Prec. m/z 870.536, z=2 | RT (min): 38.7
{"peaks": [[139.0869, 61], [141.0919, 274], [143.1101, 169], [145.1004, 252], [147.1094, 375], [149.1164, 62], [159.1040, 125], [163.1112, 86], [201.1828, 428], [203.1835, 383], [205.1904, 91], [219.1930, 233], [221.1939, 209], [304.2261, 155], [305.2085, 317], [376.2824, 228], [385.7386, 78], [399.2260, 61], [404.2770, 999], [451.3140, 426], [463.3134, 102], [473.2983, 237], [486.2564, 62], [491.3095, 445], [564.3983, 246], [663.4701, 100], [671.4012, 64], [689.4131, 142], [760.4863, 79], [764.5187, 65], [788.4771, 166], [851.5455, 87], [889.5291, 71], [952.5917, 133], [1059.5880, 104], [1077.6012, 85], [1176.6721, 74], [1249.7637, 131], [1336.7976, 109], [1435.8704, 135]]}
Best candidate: (itraq8)-VSPTVTSTVLK(itraq8) (almost certain, 99%)
Formula: C64[13C]14H138N18[15N]2O23 | Calculated monoisotopic mass: 1739.0654 Da | Bond coverage: 9 of 10 | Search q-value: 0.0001 | Species: Capra hircus
Labelled peaks: 305.2085 is whole tag, 376.2824 is a1, 404.2770 is b1, 451.3140 is y1, 463.3134 is a2, 473.2983 is b2-H2O, 486.2564 is internal-PTVTS, 491.3095 is b2, 564.3983 is y2, 663.4701 is y3, 671.4012 is b4-H2O, 689.4131 is b4, 760.4863 is a5, 764.5187 is y4, 788.4771 is b5, 851.5455 is y5, 889.5291 is b6, 952.5917 is y6, 1059.5880 is b8-H2O, 1077.6012 is b8, 1176.6721 is b9, 1249.7637 is y9, 1336.7976 is y10

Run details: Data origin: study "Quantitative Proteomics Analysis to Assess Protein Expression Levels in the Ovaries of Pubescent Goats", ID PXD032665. The material is from Capra hircus. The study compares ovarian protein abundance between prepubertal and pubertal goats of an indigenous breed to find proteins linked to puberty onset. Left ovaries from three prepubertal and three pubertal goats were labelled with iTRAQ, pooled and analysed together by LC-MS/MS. The sample: strain: Anhui white goat; material: ovary; itraq mix: prepubertal and pubertal ovaries. Peptides were generated by digestion with trypsin. Instrument = Q Exactive HF.